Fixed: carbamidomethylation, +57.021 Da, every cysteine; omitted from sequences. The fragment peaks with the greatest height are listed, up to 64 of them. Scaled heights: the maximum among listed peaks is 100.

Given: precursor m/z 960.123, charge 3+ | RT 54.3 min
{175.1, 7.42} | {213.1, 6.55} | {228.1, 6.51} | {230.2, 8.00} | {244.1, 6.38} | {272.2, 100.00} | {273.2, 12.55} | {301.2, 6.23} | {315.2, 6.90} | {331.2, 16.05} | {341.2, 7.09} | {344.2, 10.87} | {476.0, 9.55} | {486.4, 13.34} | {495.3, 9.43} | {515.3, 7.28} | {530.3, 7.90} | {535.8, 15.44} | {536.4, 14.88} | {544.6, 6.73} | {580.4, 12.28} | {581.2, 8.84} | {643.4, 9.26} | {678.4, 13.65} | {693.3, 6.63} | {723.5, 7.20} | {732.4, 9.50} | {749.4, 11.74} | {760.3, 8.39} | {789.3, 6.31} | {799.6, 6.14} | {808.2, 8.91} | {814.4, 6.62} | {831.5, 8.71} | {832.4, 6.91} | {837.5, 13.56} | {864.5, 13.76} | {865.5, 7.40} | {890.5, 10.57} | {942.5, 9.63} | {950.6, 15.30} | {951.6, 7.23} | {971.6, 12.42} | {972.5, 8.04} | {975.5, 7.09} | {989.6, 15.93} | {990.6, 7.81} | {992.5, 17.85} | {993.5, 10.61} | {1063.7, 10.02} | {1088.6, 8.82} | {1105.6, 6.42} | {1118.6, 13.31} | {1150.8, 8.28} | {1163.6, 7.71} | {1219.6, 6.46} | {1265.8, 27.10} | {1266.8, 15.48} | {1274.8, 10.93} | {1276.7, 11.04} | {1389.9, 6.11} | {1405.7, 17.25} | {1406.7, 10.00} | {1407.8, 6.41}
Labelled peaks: 272.2: y(2), 992.5: y(8), 1405.7: y(12), 989.6: b(10), 864.5: y(7), 678.4: y(5), 971.6: b(10)-H2O, 580.4: b(12)(2+), 749.4: y(6), 993.5: y(8) iso1, 1406.7: y(12) iso1, 732.4: y(6)-NH3 or a(7), 495.3: b(10)(2+), 1088.6: b(11), 831.5: b(8), 760.3: b(7), 990.6: b(10) iso1, 175.1: y(1), 865.5: y(7) iso1, 515.3: y(4), 975.5: y(8)-NH3, 814.4: b(8)-NH3, 1219.6: y(10), 1105.6: y(9)
Rank 1: FPCGQGIAGTVAASGVGENIQDAYQDPR
Match probability: 99%
Mods: only the fixed ones; Monoisotopic mass: 2877.3352 Da; Backbone bonds with an ion: 15 of 27; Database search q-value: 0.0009

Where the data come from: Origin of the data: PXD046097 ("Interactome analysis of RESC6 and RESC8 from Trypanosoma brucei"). Species of origin: Trypanosoma brucei. The protease used was trypsin. The measurements used Orbitrap Fusion Lumos as the mass spectrometer and HCD for fragmentation. The fragment scans are low resolution (about ±0.5 m/z).